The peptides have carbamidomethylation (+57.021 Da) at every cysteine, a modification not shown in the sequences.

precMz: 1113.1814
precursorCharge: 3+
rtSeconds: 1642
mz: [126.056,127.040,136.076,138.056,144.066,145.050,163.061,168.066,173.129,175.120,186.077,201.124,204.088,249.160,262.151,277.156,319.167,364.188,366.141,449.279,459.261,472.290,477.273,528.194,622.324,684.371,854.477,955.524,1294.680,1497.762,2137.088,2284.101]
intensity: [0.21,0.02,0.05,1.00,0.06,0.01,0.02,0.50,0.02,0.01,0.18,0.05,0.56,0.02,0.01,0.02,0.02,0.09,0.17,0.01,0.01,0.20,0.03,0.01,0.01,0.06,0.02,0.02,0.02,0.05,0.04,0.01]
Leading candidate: no peptide assigned
Measured neutral mass: 3336.522 Da

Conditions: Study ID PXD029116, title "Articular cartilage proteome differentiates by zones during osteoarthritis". The sample was obtained from Homo sapiens. Sample conditions: material: articular cartilage; extract: deep zone. The protease used was trypsin. The instrument used was Q Exactive.